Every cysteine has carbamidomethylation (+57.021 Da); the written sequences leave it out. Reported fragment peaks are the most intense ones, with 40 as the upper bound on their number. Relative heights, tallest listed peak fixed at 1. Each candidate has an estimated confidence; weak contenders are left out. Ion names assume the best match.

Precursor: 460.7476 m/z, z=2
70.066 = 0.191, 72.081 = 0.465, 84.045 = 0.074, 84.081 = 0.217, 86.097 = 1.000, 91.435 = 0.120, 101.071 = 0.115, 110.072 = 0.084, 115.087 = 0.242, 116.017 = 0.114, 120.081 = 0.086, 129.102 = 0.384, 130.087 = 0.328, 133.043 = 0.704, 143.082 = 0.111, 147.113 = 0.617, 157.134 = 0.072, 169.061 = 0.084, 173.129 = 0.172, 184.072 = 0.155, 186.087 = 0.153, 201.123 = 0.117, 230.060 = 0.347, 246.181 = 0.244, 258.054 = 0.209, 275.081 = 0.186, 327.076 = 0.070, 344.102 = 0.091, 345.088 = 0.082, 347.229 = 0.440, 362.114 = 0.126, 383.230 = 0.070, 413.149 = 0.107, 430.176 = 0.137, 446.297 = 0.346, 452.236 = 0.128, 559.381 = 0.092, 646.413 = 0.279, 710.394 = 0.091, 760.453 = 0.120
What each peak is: [(147.113, "y1"), (246.181, "y2"), (347.229, "y3"), (446.297, "y4"), (559.381, "y5"), (646.413, "y6"), (760.453, "y7"), (275.081, "b2"), (362.114, "b3"), (129.102, "y1-H2O"), (130.087, "y1-NH3"), (258.054, "b2-NH3"), (344.102, "b3-H2O"), (345.088, "b3-NH3"), (133.043, "a1"), (452.236, "precursor-NH3²⁺"), (173.129, "int(SI-CO)"), (201.123, "int(SI)"), (72.081, "V immonium"), (84.081, "K-NH3 immonium"), (86.097, "L/I immonium")]
Proposed sequence: CNSIVTVK
Confidence: 0.99
Mods: only the fixed ones; Theoretical neutral mass: 919.4797 Da; Explained intensity: 72%; Cleavages seen: 7 of 7; Order not fixed by the main ion series: none

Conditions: This sample is of Mus musculus origin. Enzymatic digestion was performed using trypsin. The instrument was Q Exactive, and the fragmentation method was HCD.